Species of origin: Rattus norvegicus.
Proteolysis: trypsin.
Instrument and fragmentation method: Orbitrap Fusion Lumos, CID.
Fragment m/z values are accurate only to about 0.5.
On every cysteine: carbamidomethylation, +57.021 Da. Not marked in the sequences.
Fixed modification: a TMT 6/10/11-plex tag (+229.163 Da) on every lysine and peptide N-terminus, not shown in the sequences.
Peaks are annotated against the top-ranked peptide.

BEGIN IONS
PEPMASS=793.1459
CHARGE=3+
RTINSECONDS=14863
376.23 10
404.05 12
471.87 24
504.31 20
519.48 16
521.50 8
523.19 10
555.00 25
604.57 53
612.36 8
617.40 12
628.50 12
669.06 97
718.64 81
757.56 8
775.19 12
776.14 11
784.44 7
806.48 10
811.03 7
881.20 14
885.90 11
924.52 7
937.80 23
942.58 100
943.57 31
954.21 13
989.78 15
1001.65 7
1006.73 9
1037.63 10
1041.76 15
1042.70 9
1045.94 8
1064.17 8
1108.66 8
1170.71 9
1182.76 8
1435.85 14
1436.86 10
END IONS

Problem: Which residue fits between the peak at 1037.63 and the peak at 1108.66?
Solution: Subtraction gives 71.03, which matches the residue mass of alanine (A) (71.04).

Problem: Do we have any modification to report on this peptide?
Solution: The answer is no.

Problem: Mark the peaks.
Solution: 376.23: y1+, 471.87: y6++, 504.31: y2+, 519.48: b8++, 521.50: y7++, 555.00: b9++, 604.57: b10++, 617.40: y3+, 669.06: b11++, 718.64: b12++, 881.20: b15++, 924.52: b7+, 937.80: b16++, 942.58: y6+, 943.57: y6+ 13C, 954.21: y15++, 1001.65: b17++, 1037.63: b8+, 1041.76: y7+, 1042.70: y7+ 13C, 1108.66: b9+, 1170.71: y8+, 1435.85: b12+, 1436.86: b12+ 13C

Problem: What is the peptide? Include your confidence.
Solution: ALGLGPWLAVEVPDLIQK, confident, 99%

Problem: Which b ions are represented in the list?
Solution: b7, b8, b9, b10, b11, b12, b15, b16 and b17.

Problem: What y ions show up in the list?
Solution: y1, y2, y3, y6, y7, y8 and y15.